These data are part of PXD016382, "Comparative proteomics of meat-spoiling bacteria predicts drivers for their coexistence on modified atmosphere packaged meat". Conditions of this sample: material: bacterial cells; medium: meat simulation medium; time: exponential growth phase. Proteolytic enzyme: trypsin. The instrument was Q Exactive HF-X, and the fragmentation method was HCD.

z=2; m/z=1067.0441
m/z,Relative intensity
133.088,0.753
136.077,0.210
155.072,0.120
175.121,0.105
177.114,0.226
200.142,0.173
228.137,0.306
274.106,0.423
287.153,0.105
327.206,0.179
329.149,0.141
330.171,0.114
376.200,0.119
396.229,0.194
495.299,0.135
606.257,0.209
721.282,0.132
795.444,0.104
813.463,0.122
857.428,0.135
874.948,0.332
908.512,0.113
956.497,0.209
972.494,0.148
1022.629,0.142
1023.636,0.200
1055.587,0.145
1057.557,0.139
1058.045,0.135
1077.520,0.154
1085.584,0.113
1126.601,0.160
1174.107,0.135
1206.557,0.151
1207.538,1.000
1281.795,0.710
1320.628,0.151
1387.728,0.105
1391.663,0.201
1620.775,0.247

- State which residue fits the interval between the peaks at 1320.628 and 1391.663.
  The match is alanine (A): gap 71.035, residue mass 71.037.

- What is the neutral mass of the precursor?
  Taking the proton mass 1.00728 off the m/z and then multiplying by 2 gives 2132.074 Da.

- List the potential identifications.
  QVVSVGTAAIPFLEN(deam)DDSNR
Estimated probability: 98%

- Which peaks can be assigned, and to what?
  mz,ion
175.121,y1
200.142,a2
228.137,b2
327.206,b3
376.200,y3
396.229,b4-H2O
495.299,b5-H2O
606.257,y5
721.282,y6
795.444,b9-H2O
813.463,b9
1058.045,prec-H2O²⁺
1207.538,y10
1320.628,y11
1391.663,y12
1620.775,y15

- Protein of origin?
  DNA-directed RNA polymerase subunit beta (rpoB, A0AB35G0Y6, Leuconostoc gelidum), residues 623 to 642; number of other genes with the same peptide: 1.

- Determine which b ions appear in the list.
  b2, b3 and b9.

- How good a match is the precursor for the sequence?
  theoretical_mz=1067.0266; error=+16.4 ppm.